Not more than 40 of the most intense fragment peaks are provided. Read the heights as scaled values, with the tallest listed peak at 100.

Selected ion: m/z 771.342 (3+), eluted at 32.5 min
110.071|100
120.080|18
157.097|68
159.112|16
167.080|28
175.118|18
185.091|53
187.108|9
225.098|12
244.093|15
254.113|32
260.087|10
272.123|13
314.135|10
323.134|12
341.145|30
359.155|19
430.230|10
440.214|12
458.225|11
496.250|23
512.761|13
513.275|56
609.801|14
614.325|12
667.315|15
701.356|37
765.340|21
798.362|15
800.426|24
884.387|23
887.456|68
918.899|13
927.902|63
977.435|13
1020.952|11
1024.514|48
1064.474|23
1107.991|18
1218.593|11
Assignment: PSSSVSGDFDDGHHSVSTPGPSR
Confidence in the match: very high, 99%
Also possible: none close
Formula: C95H142N30O38 | Monoisotopic mass: 2311.0101 Da | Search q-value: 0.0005 | Cleavage: one end was not made by the enzyme
Peak labels: immonium H = 110.071, immonium F = 120.080, a2+ = 157.097, int(SV-CO) = 159.112, b2-H2O+ = 167.080, y1+ = 175.118, b2+ = 185.091, int(SV) = 187.108, int(HS) = 225.098, b3-H2O+ = 254.113, int(SGD) = 260.087, b3+ = 272.123, b4-H2O+ = 341.145, b4+ = 359.155, a5+ = 430.230, b5-H2O+ = 440.214, b5+ = 458.225, y5-NH3+ = 496.250, y10++ = 512.761, y5+ = 513.275, y12++ = 609.801, y6+ = 614.325, y13++ = 667.315, y7+ = 701.356, precursor-H2O+++ = 765.340, y15++ = 798.362, y8+ = 800.426, y17++ = 884.387, y9+ = 887.456, y18-H2O++ = 918.899, y18++ = 927.902, y19++ = 977.435, y20++ = 1020.952, y10+ = 1024.514, y21++ = 1064.474, y22++ = 1107.991, y12+ = 1218.593

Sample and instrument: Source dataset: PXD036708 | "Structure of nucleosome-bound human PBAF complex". Species: Homo sapiens. Sample conditions: strain: Expi293F; material: purified recombinant PBAF complex bound to acetylated nucleosome; treatment: DSS cross-linking with ADP-BeF3. The sample was digested using trypsin. MS/MS on Q Exactive, fragmentation by HCD.